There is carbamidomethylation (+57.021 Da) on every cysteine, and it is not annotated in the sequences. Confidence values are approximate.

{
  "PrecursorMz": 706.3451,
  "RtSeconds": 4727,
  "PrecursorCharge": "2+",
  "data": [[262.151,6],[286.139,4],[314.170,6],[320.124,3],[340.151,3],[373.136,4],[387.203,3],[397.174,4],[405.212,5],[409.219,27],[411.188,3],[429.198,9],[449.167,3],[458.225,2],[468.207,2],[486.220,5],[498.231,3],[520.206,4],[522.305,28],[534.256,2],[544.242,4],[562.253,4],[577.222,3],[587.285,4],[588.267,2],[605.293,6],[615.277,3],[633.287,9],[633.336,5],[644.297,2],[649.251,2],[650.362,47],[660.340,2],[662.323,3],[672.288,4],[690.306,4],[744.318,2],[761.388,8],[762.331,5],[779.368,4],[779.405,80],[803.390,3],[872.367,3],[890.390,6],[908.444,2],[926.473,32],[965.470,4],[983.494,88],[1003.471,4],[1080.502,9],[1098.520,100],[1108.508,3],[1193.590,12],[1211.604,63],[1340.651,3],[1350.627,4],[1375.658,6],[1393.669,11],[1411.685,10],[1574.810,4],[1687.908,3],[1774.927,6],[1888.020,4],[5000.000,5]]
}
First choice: AELDGFEQLFSR
Confidence in the match: 99%
Modified residues: none
Molecular formula: C63H94N16O21
Error: -1.6 ppm
Cleavages seen: 10 of 11
Order taken from the database: S11-R12
Fragment assignments:
262.15,y2
286.14,internal-LDG
314.17,b3
320.12,internal-DGF
409.22,y3
411.19,b4-H2O
429.20,b4
449.17,internal-DGFE
458.23,a5
468.21,b5-H2O
486.22,b5
522.31,y4
605.29,a6
615.28,b6-H2O
633.29,b6
633.34,y5-NH3
650.36,y5
744.32,b7-H2O
761.39,y6-H2O
762.33,b7
779.41,y6
890.39,b8
926.47,y7
983.49,y8
1003.47,b9
1080.50,y9-H2O
1098.52,y9
1193.59,y10-H2O
1211.60,y10
1340.65,y11
1411.69,parent
Looks chimeric with: NDLSITGTLHSVDQYLNVK, 3+, precursor 706.36. Ions: y14 1574.81, y15 1687.91, y16 1774.93, y17 1888.02

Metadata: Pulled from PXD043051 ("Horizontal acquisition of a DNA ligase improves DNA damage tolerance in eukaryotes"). The sample comes from Adineta vaga. The sample: material: whole animal soluble protein extract. Proteins were proteolysed with trypsin. Instrument of acquisition: timsTOF Pro.